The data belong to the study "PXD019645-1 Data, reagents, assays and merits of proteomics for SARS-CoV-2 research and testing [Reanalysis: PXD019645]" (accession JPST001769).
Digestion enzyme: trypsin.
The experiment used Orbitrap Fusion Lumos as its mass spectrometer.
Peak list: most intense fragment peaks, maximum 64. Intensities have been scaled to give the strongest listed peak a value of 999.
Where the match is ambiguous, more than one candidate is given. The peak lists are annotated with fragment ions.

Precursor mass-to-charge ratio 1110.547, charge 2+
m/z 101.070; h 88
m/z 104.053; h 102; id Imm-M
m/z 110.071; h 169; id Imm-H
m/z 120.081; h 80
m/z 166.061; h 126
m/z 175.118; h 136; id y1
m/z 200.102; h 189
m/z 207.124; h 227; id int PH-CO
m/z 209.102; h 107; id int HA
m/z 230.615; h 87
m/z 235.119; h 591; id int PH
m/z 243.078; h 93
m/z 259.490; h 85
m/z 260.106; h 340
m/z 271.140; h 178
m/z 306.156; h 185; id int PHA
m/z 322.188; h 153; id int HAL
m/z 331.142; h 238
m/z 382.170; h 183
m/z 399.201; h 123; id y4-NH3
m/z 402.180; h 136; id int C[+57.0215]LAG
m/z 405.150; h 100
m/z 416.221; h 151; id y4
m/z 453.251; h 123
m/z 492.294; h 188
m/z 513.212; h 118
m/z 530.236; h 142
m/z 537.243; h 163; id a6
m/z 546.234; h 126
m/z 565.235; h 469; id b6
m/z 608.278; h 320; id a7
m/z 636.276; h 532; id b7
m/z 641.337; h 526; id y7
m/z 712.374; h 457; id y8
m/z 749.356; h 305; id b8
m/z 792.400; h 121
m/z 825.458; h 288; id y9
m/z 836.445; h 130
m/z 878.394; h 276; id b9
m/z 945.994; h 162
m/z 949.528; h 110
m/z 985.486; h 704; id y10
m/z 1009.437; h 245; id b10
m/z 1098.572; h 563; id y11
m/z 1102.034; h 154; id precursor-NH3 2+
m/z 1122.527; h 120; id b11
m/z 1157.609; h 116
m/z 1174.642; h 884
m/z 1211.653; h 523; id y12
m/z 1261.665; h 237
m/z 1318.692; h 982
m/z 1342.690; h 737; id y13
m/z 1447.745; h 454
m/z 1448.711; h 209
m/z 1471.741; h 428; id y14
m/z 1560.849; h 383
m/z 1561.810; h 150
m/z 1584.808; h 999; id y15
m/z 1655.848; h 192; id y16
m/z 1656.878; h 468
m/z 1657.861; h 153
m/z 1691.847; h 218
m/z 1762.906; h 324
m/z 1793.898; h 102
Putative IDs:
  DAGSPHALEMLLC[+57.0215]LAGPASGPR (almost certain, 99%)
Formula: C94H154N28O30S2 | Monoisotopic mass: 2219.0827 Da | Matched intensity: 57% | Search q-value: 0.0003 | Neutral mass: 2219.079 Da | Order not fixed by the main ion series: D1-H6, G16-A18, S19-P21